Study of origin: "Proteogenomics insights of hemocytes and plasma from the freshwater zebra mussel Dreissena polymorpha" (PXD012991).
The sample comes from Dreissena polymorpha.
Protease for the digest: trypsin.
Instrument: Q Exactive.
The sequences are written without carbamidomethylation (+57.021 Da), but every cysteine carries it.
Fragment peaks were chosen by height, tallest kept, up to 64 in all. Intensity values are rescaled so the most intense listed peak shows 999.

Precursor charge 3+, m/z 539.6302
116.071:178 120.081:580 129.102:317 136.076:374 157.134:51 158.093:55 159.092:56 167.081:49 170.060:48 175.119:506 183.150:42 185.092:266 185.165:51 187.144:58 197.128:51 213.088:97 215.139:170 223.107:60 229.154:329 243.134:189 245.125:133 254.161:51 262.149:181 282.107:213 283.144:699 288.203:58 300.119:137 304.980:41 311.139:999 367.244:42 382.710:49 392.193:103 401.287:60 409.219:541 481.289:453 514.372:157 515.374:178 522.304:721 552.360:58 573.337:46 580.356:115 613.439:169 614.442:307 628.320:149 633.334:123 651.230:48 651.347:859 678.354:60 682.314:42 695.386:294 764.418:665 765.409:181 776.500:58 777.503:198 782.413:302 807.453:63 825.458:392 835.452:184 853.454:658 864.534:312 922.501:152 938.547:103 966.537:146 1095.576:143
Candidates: {"RPINVDSALEIFSR": "confident, 99%"}
Modified residues: none
Calculated mass: 1615.8682 Da
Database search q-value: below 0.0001
From protein: Pre-mRNA-processing factor 39 (DPMN_090023, A0A9D4KYX9)
Observed mass: 1615.869 Da
Fragment ions:
116.071 178 n/a
120.081 580 immonium F
129.102 317 n/a
136.076 374 n/a
157.134 51 n/a
158.093 55 y1-NH3
159.092 56 n/a
167.081 49 n/a
170.060 48 n/a
175.119 506 y1
183.150 42 n/a
185.092 266 n/a
185.165 51 n/a
187.144 58 n/a
197.128 51 n/a
213.088 97 n/a
215.139 170 int. LE-CO
223.107 60 n/a
229.154 329 n/a
243.134 189 int. LE
245.125 133 y2-NH3
254.161 51 b2
262.149 181 y2
282.107 213 n/a
283.144 699 n/a
288.203 58 n/a
300.119 137 n/a
304.980 41 n/a
311.139 999 n/a
367.244 42 b3
382.710 49 b7-H2O(2+)
392.193 103 y3-NH3
401.287 60 n/a
409.219 541 y3
481.289 453 b4
514.372 157 n/a
515.374 178 n/a
522.304 721 y4
552.360 58 a5
573.337 46 n/a
580.356 115 b5
613.439 169 n/a
614.442 307 n/a
628.320 149 n/a
633.334 123 y5-H2O
651.230 48 n/a
651.347 859 y5
678.354 60 b6-NH3
682.314 42 n/a
695.386 294 b6
764.418 665 n/a
765.409 181 n/a
776.500 58 n/a
777.503 198 n/a
782.413 302 b7
807.453 63 n/a
825.458 392 a8
835.452 184 n/a
853.454 658 b8
864.534 312 n/a
922.501 152 y8
938.547 103 n/a
966.537 146 b9
1095.576 143 b10